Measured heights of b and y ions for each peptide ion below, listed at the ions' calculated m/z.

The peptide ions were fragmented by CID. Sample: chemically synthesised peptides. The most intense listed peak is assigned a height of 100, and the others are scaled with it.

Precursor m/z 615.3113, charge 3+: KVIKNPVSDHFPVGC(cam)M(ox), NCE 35
326.084 6 y2
341.255 2 b3
383.105 17 y3
390.261 3 b7 2+
469.350 2 b4
482.174 3 y4
491.290 1 b9 2+
559.819 4 b10 2+
579.227 28 y5
582.744 4 y10 2+
583.393 3 b5
631.271 1 y11 2+
633.354 21 b11 2+
681.880 6 b12 2+
726.295 4 y6
731.414 98 b13 2+
752.340 3 y13 2+
759.925 36 b14 2+
808.882 11 y14 2+
839.940 100 b15 2+
858.416 24 y15 2+
863.354 1 y7
1065.413 9 y9

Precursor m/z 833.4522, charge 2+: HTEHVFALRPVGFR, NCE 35
239.114 2 b2
322.187 2 y2
368.156 4 b3
379.209 4 y3
478.277 2 y4
505.215 5 b4
531.814 2 y9 2+
546.291 3 b9 2+
575.330 36 y5
581.348 2 y10 2+
604.284 15 b5
644.352 3 b11 2+
649.878 100 y11 2+
672.862 3 b12 2+
714.399 26 y12 2+
731.431 3 y6
746.396 12 b13 2+
751.352 9 b6
764.923 14 y13 2+
822.389 5 b7
844.515 2 y7
915.552 5 y8
935.473 9 b8
1062.621 11 y9
1091.574 23 b9
1161.689 4 y10
1287.696 1 b11
1298.748 3 y11
1344.717 2 b12
1427.791 2 y12
1491.786 16 b13

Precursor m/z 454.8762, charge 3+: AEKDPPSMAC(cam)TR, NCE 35
175.119 4 y1
201.087 9 b2
218.602 2 y3 2+
254.121 9 y4 2+
271.134 4 b5 2+
276.167 5 y2
319.641 23 y5 2+
329.182 5 b3
363.157 14 y6 2+
411.683 9 y7 2+
428.697 25 b8 2+
436.197 100 y3
444.209 73 b4
460.210 7 y8 2+
464.216 12 b9 2+
507.234 100 y4
517.723 7 y9 2+
541.262 5 b5
544.231 9 b10 2+
581.771 57 y10 2+
594.755 4 b11 2+
638.275 14 y5
646.292 5 y11 2+
725.307 18 y6
856.387 4 b8

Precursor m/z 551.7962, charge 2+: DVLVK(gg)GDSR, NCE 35
175.119 1 y1
215.103 18 b2
262.151 44 y2
328.187 42 b3
338.672 3 y5 2+
377.178 5 y3
388.206 21 y6 2+
427.255 27 b4
434.199 50 y4
444.749 100 y7 2+
494.283 20 y8 2+
669.393 17 b5
676.337 71 y5
726.414 2 b6
775.406 37 y6
841.441 26 b7
888.490 17 y7
928.473 2 b8

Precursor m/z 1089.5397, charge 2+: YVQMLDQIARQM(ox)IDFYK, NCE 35
457.245 75 y3
572.271 25 y4
685.356 25 y5
714.869 25 y11 2+
747.366 25 b12 2+
750.349 25 b6
832.391 25 y6
861.421 25 b14 2+
878.408 25 b7
894.445 25 y14 2+
934.955 12 b15 2+
958.474 38 y15 2+
960.450 25 y7
991.492 25 b8
1008.008 25 y16 2+
1016.487 25 b16 2+
1062.529 88 b9
1116.551 12 y8
1187.588 12 y9
1218.630 38 b10
1346.688 25 b11
1428.730 75 y11
1493.724 25 b12
1543.757 12 y12
1606.808 25 b13
1656.841 12 y13
1721.835 100 b14
1868.903 12 b15

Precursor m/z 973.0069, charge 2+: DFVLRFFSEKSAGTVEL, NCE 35
360.213 2 y3
362.171 6 b3
467.248 1 y9 2+
475.255 2 b4
510.764 4 y10 2+
518.282 3 y5
571.287 3 b9 2+
584.298 2 y11 2+
589.319 6 y6
631.356 31 b5
635.335 5 b10 2+
657.832 2 y12 2+
676.351 10 y7
678.851 9 b11 2+
714.370 9 b12 2+
735.883 5 y13 2+
742.880 14 b13 2+
778.425 22 b6
792.425 9 y14 2+
793.404 6 b14 2+
804.446 25 y8
841.959 28 y15 2+
842.938 24 b15 2+
907.460 72 b16 2+
915.493 100 y16 2+
925.493 97 b7
933.489 18 y9
1012.525 36 b8
1020.521 14 y10
1141.568 93 b9
1167.589 7 y11
1269.663 75 b10
1314.658 9 y12
1356.695 16 b11
1427.732 22 b12
1470.759 4 y13
1484.753 6 b13
1583.843 3 y14
1585.801 3 b14

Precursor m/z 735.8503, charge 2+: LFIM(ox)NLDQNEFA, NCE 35
237.123 10 y2
261.160 9 b2
374.244 9 b3
480.209 4 y4
521.279 16 b4
608.267 4 y5
635.322 18 b5
723.294 100 y6
748.406 25 b6
836.378 8 y7
863.433 22 b7
950.421 15 y8
991.492 36 b8
1097.457 24 y9
1105.535 9 b9
1210.541 4 y10
1234.577 66 b10

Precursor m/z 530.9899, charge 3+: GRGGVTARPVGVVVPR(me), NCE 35
189.135 8 y1
214.130 5 b2
271.151 2 b3
286.187 6 y2
292.200 1 y5 2+
300.167 1 b7 2+
370.245 4 y7 2+
378.217 68 b8 2+
385.256 7 y3
418.771 14 y8 2+
427.241 7 b5
476.278 5 b10 2+
484.324 20 y4
496.822 6 y9 2+
504.789 5 b11 2+
554.323 9 b12 2+
583.393 37 y5
599.326 9 b7
603.857 25 b13 2+
632.398 6 y12 2+
640.414 36 y6
653.391 56 b14 2+
660.909 16 y13 2+
689.420 100 y14 2+
701.917 12 b15 2+
739.482 8 y7
755.427 1 b8
836.535 52 y8

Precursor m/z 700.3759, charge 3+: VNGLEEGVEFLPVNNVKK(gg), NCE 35
214.119 3 b2
261.156 8 y1
271.140 3 b3
358.706 2 y5 2+
384.224 4 b4
389.251 10 y2
408.240 1 y6 2+
456.767 100 y7 2+
488.319 6 y3
513.267 15 b5
586.843 6 y9 2+
602.362 8 y4
642.309 4 b6
651.364 15 y10 2+
716.405 20 y5
729.409 14 y12 2+
793.930 34 y13 2+
798.399 5 b8
815.473 8 y6
858.452 50 y14 2+
912.526 93 y7
914.994 15 y15 2+
919.986 2 b17 2+
927.442 14 b9
943.505 60 y16 2+
1000.526 22 y17 2+
1025.610 2 y8
1074.510 26 b10
1172.679 2 y9
1187.594 15 b11